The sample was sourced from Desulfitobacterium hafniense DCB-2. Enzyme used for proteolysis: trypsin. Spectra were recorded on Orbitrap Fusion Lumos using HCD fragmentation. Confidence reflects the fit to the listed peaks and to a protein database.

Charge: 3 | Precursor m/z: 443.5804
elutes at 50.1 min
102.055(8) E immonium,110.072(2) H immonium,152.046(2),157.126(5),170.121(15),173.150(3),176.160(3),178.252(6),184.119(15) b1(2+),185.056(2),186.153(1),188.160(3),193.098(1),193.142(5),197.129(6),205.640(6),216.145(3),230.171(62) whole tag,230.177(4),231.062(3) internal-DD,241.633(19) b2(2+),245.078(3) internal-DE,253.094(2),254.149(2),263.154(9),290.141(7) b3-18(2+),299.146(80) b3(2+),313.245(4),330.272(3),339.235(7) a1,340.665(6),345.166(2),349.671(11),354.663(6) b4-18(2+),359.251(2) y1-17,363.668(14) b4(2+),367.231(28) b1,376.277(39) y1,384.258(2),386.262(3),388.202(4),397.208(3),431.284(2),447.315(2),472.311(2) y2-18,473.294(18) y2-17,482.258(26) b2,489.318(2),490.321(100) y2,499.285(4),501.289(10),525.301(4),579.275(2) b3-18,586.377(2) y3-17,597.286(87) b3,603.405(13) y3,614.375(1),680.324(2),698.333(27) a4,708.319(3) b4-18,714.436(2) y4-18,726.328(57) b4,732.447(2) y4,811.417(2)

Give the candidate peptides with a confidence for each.
[TMT6plex]-HDDEINK[TMT6plex]
Confidence: 0.99

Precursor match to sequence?
Theoretical m/z 443.5785; mass error +4.2 ppm.

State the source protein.
Uncharacterized protein (Dhaf_2713, B8FWC7), residues 60 to 66.

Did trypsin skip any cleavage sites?
None present.